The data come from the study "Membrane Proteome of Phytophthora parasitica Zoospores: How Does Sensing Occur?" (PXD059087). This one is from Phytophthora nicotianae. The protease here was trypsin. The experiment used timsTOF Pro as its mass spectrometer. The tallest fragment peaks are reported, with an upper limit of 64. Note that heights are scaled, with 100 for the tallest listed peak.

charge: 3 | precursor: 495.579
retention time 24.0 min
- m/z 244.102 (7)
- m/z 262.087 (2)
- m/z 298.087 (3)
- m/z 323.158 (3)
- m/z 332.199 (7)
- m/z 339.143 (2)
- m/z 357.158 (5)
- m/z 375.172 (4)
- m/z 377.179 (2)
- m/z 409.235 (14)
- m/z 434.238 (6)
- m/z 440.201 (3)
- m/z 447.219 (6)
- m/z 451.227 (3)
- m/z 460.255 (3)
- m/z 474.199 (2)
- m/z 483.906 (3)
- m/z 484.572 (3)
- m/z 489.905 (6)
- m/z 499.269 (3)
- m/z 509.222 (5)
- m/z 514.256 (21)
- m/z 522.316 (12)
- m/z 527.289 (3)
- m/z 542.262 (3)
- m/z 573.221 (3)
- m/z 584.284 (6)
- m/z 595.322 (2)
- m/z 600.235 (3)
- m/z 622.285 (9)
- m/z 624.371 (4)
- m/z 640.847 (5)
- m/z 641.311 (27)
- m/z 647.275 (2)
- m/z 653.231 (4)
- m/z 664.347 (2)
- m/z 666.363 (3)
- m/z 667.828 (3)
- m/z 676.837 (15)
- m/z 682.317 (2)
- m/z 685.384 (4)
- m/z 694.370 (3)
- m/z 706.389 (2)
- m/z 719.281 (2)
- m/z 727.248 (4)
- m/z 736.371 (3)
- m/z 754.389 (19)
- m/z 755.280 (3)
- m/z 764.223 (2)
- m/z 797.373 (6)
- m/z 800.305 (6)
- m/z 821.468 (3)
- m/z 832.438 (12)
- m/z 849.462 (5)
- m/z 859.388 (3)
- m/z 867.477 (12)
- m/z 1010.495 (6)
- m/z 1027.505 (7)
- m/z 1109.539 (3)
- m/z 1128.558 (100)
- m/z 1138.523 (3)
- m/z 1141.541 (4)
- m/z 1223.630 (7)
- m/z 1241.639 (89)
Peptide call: DQITC[Carbamidomethyl]LLGHN[Deamidated]GAGK
Confidence in the match: 0.98
Modifications: carbamidomethylation on C5 and deamidation on N10 | Molecular formula: C61H101N19O22S | Calculated monoisotopic mass: 1483.7089 Da | Backbone bonds with an ion: 9 of 13 | Precursor neutral mass: 1483.715 Da | Residues whose order the peaks leave open: D1-Q2, G11-K14
Fragment annotation:
- y4, 332.199
- y5, 447.219
- y6, 584.284
- y7, 641.311
- y8, 754.389
- y9, 867.477
- y9^2+, 434.238
- y10, 1027.505
- y10^2+, 514.256
- y11, 1128.558
- y12, 1241.639
- y10-NH3, 1010.495
- y12-H2O, 1223.630
- y13-NH3^2+, 676.837
- parent-NH3^3+, 489.905
- internal-TC[Carbamidomethyl], 262.087
- internal-ITC[Carbamidomethyl], 375.172